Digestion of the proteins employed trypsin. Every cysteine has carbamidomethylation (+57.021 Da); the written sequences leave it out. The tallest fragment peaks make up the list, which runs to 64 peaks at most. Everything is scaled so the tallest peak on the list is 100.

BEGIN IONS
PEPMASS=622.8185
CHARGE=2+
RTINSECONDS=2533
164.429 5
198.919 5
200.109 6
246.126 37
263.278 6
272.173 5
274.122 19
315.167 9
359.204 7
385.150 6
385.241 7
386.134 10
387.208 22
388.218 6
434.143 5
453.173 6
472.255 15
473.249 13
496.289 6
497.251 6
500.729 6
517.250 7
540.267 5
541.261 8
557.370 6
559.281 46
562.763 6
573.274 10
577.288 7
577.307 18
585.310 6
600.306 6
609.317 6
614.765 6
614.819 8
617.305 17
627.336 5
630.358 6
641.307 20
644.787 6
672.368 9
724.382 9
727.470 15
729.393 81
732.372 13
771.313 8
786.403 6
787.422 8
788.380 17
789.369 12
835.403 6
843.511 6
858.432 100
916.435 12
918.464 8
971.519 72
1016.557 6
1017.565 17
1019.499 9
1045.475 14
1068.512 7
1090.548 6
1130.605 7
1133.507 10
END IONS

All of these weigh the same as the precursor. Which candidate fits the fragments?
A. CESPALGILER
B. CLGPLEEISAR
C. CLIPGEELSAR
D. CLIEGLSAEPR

D, which is CLIEGLSAEPR.

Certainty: 99%
Fragment assignments:
- 858.432: y8
- 729.393: y7
- 971.519: y9
- 559.281: y5
- 246.126: a2
- 387.208: b3
- 274.122: b2
- 472.255: y4
- 573.274: b5
- 672.368: y6
- 272.173: y2